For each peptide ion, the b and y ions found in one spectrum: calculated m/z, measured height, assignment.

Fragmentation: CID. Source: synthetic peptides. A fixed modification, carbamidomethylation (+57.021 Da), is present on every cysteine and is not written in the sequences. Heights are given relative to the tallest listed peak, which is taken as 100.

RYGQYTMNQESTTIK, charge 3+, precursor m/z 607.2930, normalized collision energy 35
189.100 / 1% (b3^2)
253.130 / 1% (b4^2)
260.197 / 9% (y2)
275.166 / 2% (y5^2)
320.172 / 4% (b2)
334.661 / 5% (b5^2)
361.245 / 21% (y3)
377.193 / 6% (b3)
385.185 / 54% (b6^2)
403.716 / 22% (y7^2)
450.705 / 47% (b7^2)
460.738 / 32% (y8^2)
462.292 / 34% (y4)
505.252 / 24% (b4)
507.727 / 60% (b8^2)
526.258 / 23% (y9^2)
549.324 / 75% (y5)
571.756 / 100% (b9^2)
576.782 / 32% (y10^2)
636.277 / 76% (b10^2)
658.314 / 11% (y11^2)
668.315 / 33% (b5)
678.367 / 96% (y6)
679.793 / 42% (b11^2)
722.343 / 14% (y12^2)
730.317 / 24% (b12^2)
769.363 / 48% (b6)
780.841 / 18% (b13^2)
806.425 / 46% (y7)
832.385 / 1% (y14^2)
837.383 / 69% (b14^2)
900.403 / 46% (b7)
920.468 / 81% (y8)
1014.446 / 7% (b8)
1051.509 / 20% (y9)
1142.505 / 1% (b9)
1152.557 / 4% (y10)
1500.700 / 1% (y13)

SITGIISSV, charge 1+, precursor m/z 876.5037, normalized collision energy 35
292.150 / 1% (y3)
302.171 / 1% (b3)
359.193 / 4% (b4)
405.234 / 4% (y4)
472.277 / 20% (b5)
518.318 / 1% (y5)
575.340 / 4% (y6)
585.361 / 35% (b6)
672.393 / 20% (b7)
676.388 / 22% (y7)
759.425 / 100% (b8)
789.472 / 1% (y8)

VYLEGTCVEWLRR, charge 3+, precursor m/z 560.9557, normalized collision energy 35
166.114 / 1% (y2^2)
175.119 / 1% (y1)
263.139 / 10% (b2)
315.695 / 1% (y4^2)
331.220 / 1% (y2)
376.223 / 3% (b3)
380.217 / 1% (y5^2)
444.304 / 1% (y3)
505.266 / 3% (b4)
509.766 / 3% (y7^2)
588.801 / 13% (y9^2)
630.383 / 1% (y4)
653.322 / 23% (y10^2)
663.335 / 1% (b6)
709.864 / 100% (y11^2)
753.874 / 1% (b12^2)
759.426 / 1% (y5)
791.396 / 12% (y12^2)
823.365 / 1% (b7)
858.494 / 1% (y6)
922.434 / 1% (b8)
1051.476 / 1% (b9)

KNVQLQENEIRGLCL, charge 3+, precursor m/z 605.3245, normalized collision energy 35
243.145 / 1% (b2)
292.133 / 22% (y2)
292.182 / 22% (b5^2)
342.214 / 1% (b3)
356.211 / 2% (b6^2)
366.215 / 1% (y6^2)
405.217 / 1% (y3)
420.732 / 2% (b7^2)
430.737 / 1% (y7^2)
462.238 / 5% (y4)
470.272 / 3% (b4)
477.754 / 3% (b8^2)
487.758 / 2% (y8^2)
542.275 / 12% (b9^2)
552.279 / 5% (y9^2)
583.356 / 4% (b5)
598.817 / 1% (b10^2)
616.309 / 2% (y10^2)
618.339 / 8% (y5)
672.851 / 2% (y11^2)
676.868 / 27% (b11^2)
705.378 / 3% (b12^2)
711.415 / 3% (b6)
731.423 / 9% (y6)
736.880 / 1% (y12^2)
761.920 / 72% (b13^2)
786.414 / 1% (y13^2)
840.457 / 3% (b7)
841.936 / 100% (b14^2)
860.466 / 2% (y7)
954.500 / 1% (b8)
974.509 / 2% (y8)
1083.543 / 1% (b9)
1103.551 / 1% (y9)
1196.627 / 1% (b10)
1231.610 / 1% (y10)

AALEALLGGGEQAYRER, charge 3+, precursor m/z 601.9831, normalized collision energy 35
175.119 / 1% (y1)
230.635 / 1% (y3^2)
256.166 / 3% (b3)
312.167 / 1% (y4^2)
347.685 / 1% (y5^2)
385.208 / 5% (b4)
411.714 / 1% (y6^2)
456.245 / 5% (b5)
460.263 / 1% (y3)
476.236 / 1% (y7^2)
504.746 / 6% (y8^2)
533.257 / 29% (y9^2)
561.768 / 100% (y10^2)
569.329 / 13% (b6)
618.310 / 24% (y11^2)
623.326 / 1% (y4)
674.852 / 28% (y12^2)
682.413 / 27% (b7)
694.363 / 1% (y5)
710.371 / 43% (y13^2)
739.435 / 8% (b8)
774.892 / 46% (y14^2)
796.456 / 2% (b9)
815.415 / 1% (b16^2)
822.422 / 1% (y6)
831.434 / 38% (y15^2)
853.478 / 1% (b10)
866.952 / 2% (y16^2)
982.520 / 1% (b11)
1110.579 / 1% (b12)
1181.616 / 1% (b13)
1344.679 / 1% (b14)

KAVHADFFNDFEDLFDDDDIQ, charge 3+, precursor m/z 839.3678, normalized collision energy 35
254.156 / 1% (b5^2)
260.160 / 1% (y2)
299.208 / 1% (b3)
311.669 / 1% (b6^2)
375.187 / 1% (y3)
385.203 / 1% (b7^2)
436.267 / 1% (b4)
458.737 / 1% (b8^2)
490.214 / 1% (y4)
507.304 / 1% (b5)
515.759 / 2% (b9^2)
573.272 / 2% (b10^2)
605.241 / 1% (y5)
622.331 / 1% (b6)
646.807 / 2% (b11^2)
711.328 / 7% (b12^2)
720.268 / 2% (y6)
768.841 / 5% (b13^2)
825.383 / 8% (b14^2)
867.337 / 3% (y7)
898.918 / 6% (b15^2)
916.468 / 1% (b8)
956.431 / 3% (b16^2)
980.421 / 1% (y8)
1013.945 / 2% (b17^2)
1030.510 / 1% (b9)
1071.458 / 3% (b18^2)
1095.448 / 2% (y9)
1109.448 / 1% (y18^2)
1128.971 / 22% (b19^2)
1145.537 / 1% (b10)
1158.982 / 1% (y19^2)
1185.513 / 100% (b20^2)
1194.501 / 1% (y20^2)
1224.490 / 1% (y10)
1292.606 / 1% (b11)
1371.559 / 1% (y11)
1421.648 / 1% (b12)
1486.586 / 1% (y12)
1536.675 / 1% (b13)
1600.629 / 1% (y13)
1649.759 / 1% (b14)

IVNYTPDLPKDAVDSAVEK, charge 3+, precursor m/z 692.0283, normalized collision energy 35
213.160 / 3% (b2)
276.155 / 1% (y2)
324.664 / 1% (y6^2)
327.203 / 3% (b3)
374.198 / 1% (y7^2)
375.224 / 1% (y3)
446.261 / 1% (y4)
467.230 / 1% (y9^2)
490.266 / 2% (b4)
531.277 / 1% (y10^2)
533.293 / 2% (y5)
579.804 / 3% (y11^2)
591.314 / 2% (b5)
628.830 / 1% (b11^2)
636.346 / 2% (y12^2)
648.320 / 2% (y6)
664.348 / 1% (b12^2)
713.882 / 1% (b13^2)
742.386 / 15% (y14^2)
747.388 / 1% (y7)
771.396 / 1% (b14^2)
792.909 / 17% (y15^2)
803.393 / 1% (b7)
814.912 / 1% (b15^2)
818.425 / 1% (y8)
850.430 / 1% (b16^2)
874.441 / 15% (y16^2)
916.477 / 1% (b8)
931.463 / 100% (y17^2)
933.452 / 11% (y9)
964.486 / 1% (b18^2)
980.997 / 5% (y18^2)
1013.530 / 1% (b9)
1061.547 / 1% (y10)
1141.625 / 1% (b10)
1158.600 / 1% (y11)
1256.652 / 1% (b11)
1271.684 / 1% (y12)
1327.689 / 1% (b12)
1483.764 / 1% (y14)

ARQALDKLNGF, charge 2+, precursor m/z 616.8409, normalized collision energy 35
223.108 / 6% (y2)
228.146 / 10% (b2)
270.666 / 1% (b5^2)
289.668 / 1% (y5^2)
328.180 / 2% (b6^2)
337.151 / 11% (y3)
347.182 / 1% (y6^2)
356.204 / 5% (b3)
392.227 / 4% (b7^2)
403.724 / 1% (y7^2)
427.241 / 16% (b4)
439.243 / 6% (y8^2)
448.769 / 26% (b8^2)
450.235 / 6% (y4)
503.272 / 4% (y9^2)
505.791 / 43% (b9^2)
534.301 / 32% (b10^2)
540.325 / 48% (b5)
578.330 / 41% (y5)
581.322 / 4% (y10^2)
655.352 / 100% (b6)
693.357 / 15% (y6)
783.447 / 43% (b7)
806.441 / 5% (y7)
877.478 / 4% (y8)
896.531 / 44% (b8)
1005.536 / 3% (y9)
1010.574 / 1% (b9)
1067.596 / 1% (b10)

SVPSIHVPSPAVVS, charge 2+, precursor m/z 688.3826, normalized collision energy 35
205.118 / 1% (y2)
284.160 / 1% (b3)
304.187 / 1% (y3)
371.193 / 1% (b4)
375.224 / 1% (y4)
409.232 / 1% (b8^2)
472.277 / 3% (y5)
484.277 / 3% (b5)
501.274 / 2% (b10^2)
503.290 / 1% (y10^2)
536.793 / 5% (b11^2)
559.309 / 3% (y6)
586.327 / 53% (b12^2)
595.332 / 100% (y12^2)
621.336 / 8% (b6)
635.861 / 57% (b13^2)
656.361 / 34% (y7)
720.404 / 11% (b7)
755.430 / 2% (y8)
817.457 / 2% (b8)
892.489 / 5% (y9)
904.489 / 5% (b9)
1001.541 / 1% (b10)
1005.573 / 1% (y10)
1072.579 / 6% (b11)
1092.605 / 1% (y11)
1171.647 / 11% (b12)
1189.658 / 6% (y12)

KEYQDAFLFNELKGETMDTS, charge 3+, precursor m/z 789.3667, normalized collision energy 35
258.145 / 4% (b2)
275.137 / 1% (b4^2)
322.124 / 4% (y3)
368.169 / 1% (b6^2)
421.208 / 3% (b3)
441.703 / 5% (b7^2)
453.165 / 12% (y4)
491.232 / 4% (y9^2)
498.245 / 9% (b8^2)
549.267 / 6% (b4)
554.213 / 19% (y5)
612.774 / 18% (y11^2)
628.801 / 9% (b10^2)
664.294 / 12% (b5)
686.308 / 26% (y12^2)
693.322 / 57% (b11^2)
735.331 / 39% (b6)
740.277 / 30% (y7)
742.851 / 15% (y13^2)
749.864 / 21% (b12^2)
813.912 / 20% (b13^2)
816.385 / 10% (y14^2)
842.422 / 11% (b14^2)
868.372 / 6% (y8)
882.399 / 16% (b7)
906.944 / 80% (b15^2)
909.417 / 4% (y16^2)
973.446 / 4% (y17^2)
981.456 / 15% (y9)
995.483 / 23% (b8)
1022.988 / 100% (b17^2)
1054.978 / 4% (y18^2)
1080.501 / 76% (b18^2)
1110.498 / 21% (y10)
1131.025 / 20% (b19^2)
1142.552 / 8% (b9)
1224.541 / 3% (y11)
1256.595 / 13% (b10)
1385.637 / 8% (b11)
1498.721 / 4% (b12)